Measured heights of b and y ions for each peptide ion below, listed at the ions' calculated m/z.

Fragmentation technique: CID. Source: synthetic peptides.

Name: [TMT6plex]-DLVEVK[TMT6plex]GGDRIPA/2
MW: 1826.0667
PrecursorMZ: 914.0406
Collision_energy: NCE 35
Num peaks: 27
345.1971 15 b1
456.2929 30 y4
458.2812 12 b2
521.8140 1 y8++
557.3496 11 b3
571.3198 8 y5
571.8629 5 b6++
600.3737 2 b7++
628.3413 4 y6
635.8694 5 y10++
685.3628 19 y7
686.3922 57 b4
741.9457 100 y12++
764.4484 88 b10++
785.4606 8 b5
820.9904 59 b11++
869.5168 13 b12++
1042.6206 14 y8
1141.6891 22 y9
1142.7185 18 b6
1199.7400 4 b7
1256.7615 2 b8
1270.7317 15 y10
1369.8000 9 y11
1371.7885 37 b9
1482.8842 10 y12
1640.9736 1 b11

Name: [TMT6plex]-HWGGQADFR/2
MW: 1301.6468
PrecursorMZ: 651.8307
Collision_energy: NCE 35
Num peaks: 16
322.1874 79 y2
367.2291 10 b1
398.2086 2 b5++
491.2406 8 b7++
553.3084 6 b2
564.7748 1 b8++
610.3299 3 b3
636.3100 1 y5
667.3514 1 b4
693.3315 1 y6
750.3529 9 y7
795.4099 4 b5
866.4471 3 b6
936.4323 16 y8
981.4740 100 b7
1128.5424 3 b8

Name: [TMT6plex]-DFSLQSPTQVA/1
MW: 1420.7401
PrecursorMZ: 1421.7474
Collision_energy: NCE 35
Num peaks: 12
492.2656 6 b2
515.2824 2 y5
579.2976 17 b3
602.3144 1 y6
692.3817 25 b4
820.4402 77 b5
907.4723 81 b6
1004.5250 3 b7
1077.5575 4 y10
1105.5728 14 b8
1233.6312 73 b9
1332.6997 100 b10

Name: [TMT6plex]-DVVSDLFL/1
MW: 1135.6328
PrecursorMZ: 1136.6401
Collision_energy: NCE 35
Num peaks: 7
345.1971 6 b1
444.2656 11 b2
543.3340 16 b3
630.3660 7 b4
745.3929 100 b5
858.4770 69 b6
1005.5454 74 b7

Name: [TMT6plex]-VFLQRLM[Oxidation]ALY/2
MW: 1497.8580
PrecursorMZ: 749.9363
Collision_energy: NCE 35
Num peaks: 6
329.2386 12 b1
567.3387 12 b7++
602.8573 25 b8++
659.3994 100 b9++
717.4497 38 b4
1170.6340 25 y9

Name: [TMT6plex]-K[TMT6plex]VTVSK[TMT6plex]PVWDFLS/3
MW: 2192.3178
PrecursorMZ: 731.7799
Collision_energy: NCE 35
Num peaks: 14
343.7519 7 b2++
394.2757 20 b3++
443.8099 7 b4++
487.3260 7 b5++
587.4281 7 b1
665.9549 100 b6++
703.8977 33 y10++
764.0155 27 b8++
857.0552 13 b9++
863.4298 13 y7
914.5686 100 b10++
973.6447 7 b5
988.1028 93 b11++
1307.7197 7 y9

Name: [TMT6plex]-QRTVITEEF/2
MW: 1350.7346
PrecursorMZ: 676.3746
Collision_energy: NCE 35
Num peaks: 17
295.1288 1 y2
358.2288 4 b1
414.2687 7 b5++
464.7925 8 b6++
497.7638 1 y8++
514.3299 3 b2
525.2191 2 y4
529.3138 47 b7++
593.8351 100 b8++
615.3776 1 b3
638.3032 2 y5
714.4460 5 b4
827.5300 12 b5
928.5778 4 b6
994.5204 2 y8
1057.6204 8 b7
1186.6630 4 b8